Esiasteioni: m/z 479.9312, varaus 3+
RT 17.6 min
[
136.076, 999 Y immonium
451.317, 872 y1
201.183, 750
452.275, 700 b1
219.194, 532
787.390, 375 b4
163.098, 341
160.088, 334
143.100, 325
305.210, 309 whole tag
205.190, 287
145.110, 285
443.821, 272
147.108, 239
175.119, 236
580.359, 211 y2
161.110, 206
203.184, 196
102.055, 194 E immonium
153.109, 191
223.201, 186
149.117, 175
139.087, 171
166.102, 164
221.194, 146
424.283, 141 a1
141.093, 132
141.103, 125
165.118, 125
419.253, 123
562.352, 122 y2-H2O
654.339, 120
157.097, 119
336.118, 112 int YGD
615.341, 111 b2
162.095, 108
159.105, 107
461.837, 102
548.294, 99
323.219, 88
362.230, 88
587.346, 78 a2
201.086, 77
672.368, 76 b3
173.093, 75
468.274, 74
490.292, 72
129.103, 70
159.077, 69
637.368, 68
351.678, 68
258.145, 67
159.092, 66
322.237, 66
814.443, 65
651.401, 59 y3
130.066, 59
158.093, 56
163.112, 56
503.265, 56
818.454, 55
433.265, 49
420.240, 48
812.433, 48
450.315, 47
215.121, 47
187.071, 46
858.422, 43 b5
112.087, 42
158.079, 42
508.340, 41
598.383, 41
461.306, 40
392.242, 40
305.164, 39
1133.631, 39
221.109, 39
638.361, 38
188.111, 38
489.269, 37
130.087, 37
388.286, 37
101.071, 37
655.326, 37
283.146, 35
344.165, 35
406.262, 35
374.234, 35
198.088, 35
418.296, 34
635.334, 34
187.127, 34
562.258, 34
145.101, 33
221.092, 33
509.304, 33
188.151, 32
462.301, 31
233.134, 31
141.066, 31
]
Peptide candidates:
1. [iTRAQ8plex]-FYGDAEK[iTRAQ8plex] [near certain]
Mods: an iTRAQ 8-plex tag on the N-terminus and an iTRAQ 8-plex tag on K7; Chemical formula: C52[13C]14H100N14[15N]2O19; Precursor mass error: -3.0 ppm; Matched intensity: 33%; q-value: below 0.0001; Measured neutral mass: 1436.772 Da; Residues whose order the peaks leave open: none

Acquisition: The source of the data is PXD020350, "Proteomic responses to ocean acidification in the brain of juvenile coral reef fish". Organism: Acanthochromis polyacanthus. Sample details: material: whole brain; time: juvenile, 5 weeks old; extract: protein, tryptic peptides, SCX fractionated; mixed channels: control and elevated CO2 (short-term, long-term, inter-generational) for sensitive and tolerant parental phenotypes. Proteolysis: trypsin. Which instrument? Q Exactive HF.